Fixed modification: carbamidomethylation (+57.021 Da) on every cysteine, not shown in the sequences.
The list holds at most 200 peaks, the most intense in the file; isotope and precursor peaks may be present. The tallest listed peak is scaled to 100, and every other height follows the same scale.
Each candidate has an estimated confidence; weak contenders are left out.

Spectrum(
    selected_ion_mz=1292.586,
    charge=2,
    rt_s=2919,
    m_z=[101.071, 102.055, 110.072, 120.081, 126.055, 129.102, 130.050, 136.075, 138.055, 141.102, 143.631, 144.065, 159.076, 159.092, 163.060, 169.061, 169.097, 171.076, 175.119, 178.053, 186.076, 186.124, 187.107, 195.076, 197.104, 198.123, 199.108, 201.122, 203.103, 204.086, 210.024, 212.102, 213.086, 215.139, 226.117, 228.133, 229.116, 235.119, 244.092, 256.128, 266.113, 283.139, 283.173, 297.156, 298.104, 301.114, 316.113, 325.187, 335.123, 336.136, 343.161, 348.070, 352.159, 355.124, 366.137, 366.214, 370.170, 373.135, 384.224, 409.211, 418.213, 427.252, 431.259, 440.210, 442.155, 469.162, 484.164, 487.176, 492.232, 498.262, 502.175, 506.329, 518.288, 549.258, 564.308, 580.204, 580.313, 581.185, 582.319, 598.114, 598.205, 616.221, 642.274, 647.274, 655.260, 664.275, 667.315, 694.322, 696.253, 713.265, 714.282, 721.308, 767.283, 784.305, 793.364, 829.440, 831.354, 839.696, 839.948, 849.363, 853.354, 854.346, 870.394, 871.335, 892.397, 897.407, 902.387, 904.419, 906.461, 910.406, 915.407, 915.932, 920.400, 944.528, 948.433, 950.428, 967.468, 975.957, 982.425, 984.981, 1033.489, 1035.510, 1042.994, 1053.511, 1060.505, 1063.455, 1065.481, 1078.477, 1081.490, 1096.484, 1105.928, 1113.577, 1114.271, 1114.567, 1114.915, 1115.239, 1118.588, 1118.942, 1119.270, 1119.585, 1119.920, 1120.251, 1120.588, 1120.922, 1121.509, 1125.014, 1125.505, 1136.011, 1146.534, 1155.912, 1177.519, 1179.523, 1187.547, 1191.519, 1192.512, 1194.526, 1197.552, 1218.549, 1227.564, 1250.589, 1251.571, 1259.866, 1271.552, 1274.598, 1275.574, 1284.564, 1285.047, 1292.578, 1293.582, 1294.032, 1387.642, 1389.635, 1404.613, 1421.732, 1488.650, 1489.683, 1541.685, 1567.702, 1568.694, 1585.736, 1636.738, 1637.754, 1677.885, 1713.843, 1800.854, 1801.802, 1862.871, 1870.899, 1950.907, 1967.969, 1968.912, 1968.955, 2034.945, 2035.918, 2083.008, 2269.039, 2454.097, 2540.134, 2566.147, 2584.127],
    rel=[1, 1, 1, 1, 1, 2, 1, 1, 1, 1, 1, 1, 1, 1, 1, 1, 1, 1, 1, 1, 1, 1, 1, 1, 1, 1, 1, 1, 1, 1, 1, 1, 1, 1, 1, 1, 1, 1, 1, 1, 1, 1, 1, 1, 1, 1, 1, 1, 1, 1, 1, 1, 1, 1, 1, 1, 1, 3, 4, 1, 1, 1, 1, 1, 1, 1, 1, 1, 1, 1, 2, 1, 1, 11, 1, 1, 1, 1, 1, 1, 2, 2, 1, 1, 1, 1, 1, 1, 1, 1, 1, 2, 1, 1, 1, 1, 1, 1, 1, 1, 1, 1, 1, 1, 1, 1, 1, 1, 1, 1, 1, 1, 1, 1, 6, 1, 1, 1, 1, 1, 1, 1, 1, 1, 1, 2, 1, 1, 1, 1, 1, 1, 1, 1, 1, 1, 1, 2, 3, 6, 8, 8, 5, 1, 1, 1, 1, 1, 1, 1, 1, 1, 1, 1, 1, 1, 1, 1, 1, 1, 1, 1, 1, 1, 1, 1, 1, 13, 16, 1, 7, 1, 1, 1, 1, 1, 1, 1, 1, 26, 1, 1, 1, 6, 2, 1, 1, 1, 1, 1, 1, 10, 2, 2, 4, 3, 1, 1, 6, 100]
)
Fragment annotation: 336.14 -> y_2 +WM, 492.23 -> y_3 +R, 549.26 -> y_4 +G, 721.31 -> y_6 +GD, 849.36 -> y_7 +Q, 948.43 -> y_8 +V, 1063.46 -> y_9 +D, 1191.52 -> y_10 +Q, 1387.64 -> y_12 +PV, 694.32 -> y_12^2, 1585.74 -> y_14 +PT, 793.36 -> y_14^2, 1713.84 -> y_15 +K, 1800.85 -> y_16 +S, 1968.96 -> y_18 +PA, 984.98 -> y_18^2, 2083.01 -> y_19 +N, 2269.04 -> y_21 +GE, 130.05 -> b_1 +[Acetyl]-S, 316.11 -> b_3 +GE, 373.14 -> b_4 +G, 502.18 -> b_5 +E, 616.22 -> b_6 +N, 713.27 -> b_7 +P, 784.31 -> b_8 +A, 871.34 -> b_9 +S, 1096.48 -> b_11 +KP, 1197.55 -> b_12 +T, 1636.74 -> b_16, 2035.92 -> b_20, 1125.01 -> b_22^2 +GR, 831.35 -> y_7-H2O, 1033.49 -> y_19-NH3^2, 169.06 -> b_2-H2O, 298.10 -> b_3-H2O, 355.12 -> b_4-H2O, 484.16 -> b_5-H2O, 598.21 -> b_6-H2O, 696.25 -> b_7-NH3, 767.28 -> b_8-NH3, 1078.48 -> b_11-H2O, 1179.52 -> b_12-H2O, 102.06 -> a_1, 159.08 -> a_2, 1292.58 -> precursor^2, 244.09 -> internal GEG, 256.13 -> internal PAS, 283.14 -> internal NPA, 301.11 -> internal GEN, 325.19 -> internal PVQ, 343.16 -> internal VQD, 370.17 -> internal NPAS, 384.22 -> internal PASK, 440.21 -> internal PVQD, 582.32 -> internal PASKPT, 101.07 -> immonium Q, 159.09 -> immonium W, 1637.75 -> b_16 iso1
Putative IDs:
* [Acetyl]-SGEGENPASKPTPVQDVQGDGRWM, probability 99%
Intensity explained: 37%
Cleavages seen: 19 of 23

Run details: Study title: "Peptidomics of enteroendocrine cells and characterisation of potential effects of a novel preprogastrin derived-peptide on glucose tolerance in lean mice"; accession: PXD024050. Material from Mus musculus was analysed. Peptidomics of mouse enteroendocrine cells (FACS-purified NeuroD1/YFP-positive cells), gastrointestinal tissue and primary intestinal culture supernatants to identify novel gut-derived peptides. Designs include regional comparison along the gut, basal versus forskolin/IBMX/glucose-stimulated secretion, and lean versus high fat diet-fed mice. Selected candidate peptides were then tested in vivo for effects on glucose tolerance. Peptides analyzed as is, no protease digest. MS used: Q Exactive.